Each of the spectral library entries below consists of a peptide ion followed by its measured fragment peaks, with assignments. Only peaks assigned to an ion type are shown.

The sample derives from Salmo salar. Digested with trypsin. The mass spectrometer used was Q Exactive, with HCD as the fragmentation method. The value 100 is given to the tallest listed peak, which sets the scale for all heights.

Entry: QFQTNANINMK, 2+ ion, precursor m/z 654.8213
101.071 97 a1
104.053 19 imm(M)
120.081 98 imm(F)
129.102 77 y1-18
130.086 42 y1-17
147.113 99 y1
200.139 18 int. NI-28
216.099 15 int. TN
228.135 36 int. NI
248.139 90 a2
258.123 65 b2-18
259.105 50 b2-17
260.143 12 y2-18
276.132 55 b2
278.152 47 y2
375.169 30 y3-17
386.181 25 b3-18
387.166 67 b3-17
392.195 100 y3
404.189 12 b3
505.279 45 y4
508.253 28 y9-18^2+
602.300 12 y5-17
619.321 32 y5
645.817 49 precursor-18^2+
672.303 20 b6-18
673.296 17 b6-17
690.358 51 y6
786.352 18 b7-18
804.398 41 y7
888.416 15 y8-17
899.422 14 b8-18
905.454 60 y8
1013.466 19 b9-18
1016.483 20 y9-17
1033.496 33 y9
P(correct): 99%